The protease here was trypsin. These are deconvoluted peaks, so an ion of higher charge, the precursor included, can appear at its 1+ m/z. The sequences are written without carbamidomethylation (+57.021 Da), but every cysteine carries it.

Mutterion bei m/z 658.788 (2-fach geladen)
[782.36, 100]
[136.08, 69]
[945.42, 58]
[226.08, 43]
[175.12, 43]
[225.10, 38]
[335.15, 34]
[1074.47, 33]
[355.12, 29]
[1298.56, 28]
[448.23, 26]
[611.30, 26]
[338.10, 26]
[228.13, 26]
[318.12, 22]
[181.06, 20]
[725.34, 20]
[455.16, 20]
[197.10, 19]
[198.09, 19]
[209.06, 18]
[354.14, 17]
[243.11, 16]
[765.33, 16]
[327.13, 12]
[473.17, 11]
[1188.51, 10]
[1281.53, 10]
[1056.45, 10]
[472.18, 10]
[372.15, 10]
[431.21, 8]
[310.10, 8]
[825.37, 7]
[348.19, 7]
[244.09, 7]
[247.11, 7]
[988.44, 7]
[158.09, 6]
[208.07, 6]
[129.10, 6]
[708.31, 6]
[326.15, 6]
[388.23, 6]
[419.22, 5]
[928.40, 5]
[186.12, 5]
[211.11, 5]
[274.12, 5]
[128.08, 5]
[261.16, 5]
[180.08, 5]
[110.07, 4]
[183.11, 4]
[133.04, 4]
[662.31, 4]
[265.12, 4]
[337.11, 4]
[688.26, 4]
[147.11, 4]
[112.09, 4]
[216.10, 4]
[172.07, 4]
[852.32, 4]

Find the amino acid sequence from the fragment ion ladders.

The precursor is at m/z 658.788, its charge is 2+, and its neutral mass is 1315.561 Da.

y ions, from the C-terminus, starting at water plus a proton (19.018):
y1 175.12: +156.10 = R
y2 335.15: +160.03 = C(+57.02)
y3 448.23: +113.08 = L/I
y4 611.30: +163.07 = Y
y5 725.34: +114.04 = N
y6 782.36: +57.02 = G
y7 945.42: +163.06 = Y
y8 1074.47: +129.05 = E
y9 1188.51: +114.04 = N
From the end of the y ladder to the whole peptide (MH+): 128.06 = Q

Series: b; read from: N-terminus; start: a proton (1.007):
b2 243.11: +242.10 = a gap that could be N + Q
b3 372.15: +129.04 = E

This spectrum was matched to QNEYGNYLCR, which has a computed mass of 1315.562 Da. These steps cannot tell L from I.

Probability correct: 0.99
What each peak is: 782.36 = y6, 136.08 = immonium Y, 945.42 = y7, 226.08 = b2-NH3, 175.12 = y1, 225.10 = b2-H2O, 335.15 = y2, 1074.47 = y8, 355.12 = b3-NH3, 448.23 = y3, 611.30 = y4, 318.12 = y2-NH3, 725.34 = y5, 354.14 = b3-H2O, 243.11 = b2, 765.33 = y6-NH3, 1188.51 = y9, 1056.45 = y8-H2O, 372.15 = b3, 431.21 = y3-NH3, 244.09 = NE internal, 158.09 = y1-NH3, 708.31 = y5-NH3, 928.40 = y7-NH3, 274.12 = LC internal, 133.04 = immonium C(cam), 688.26 = b6-H2O, 112.09 = immonium R-NH3, 216.10 = NE-CO internal, 172.07 = GN internal, 852.32 = b7-NH3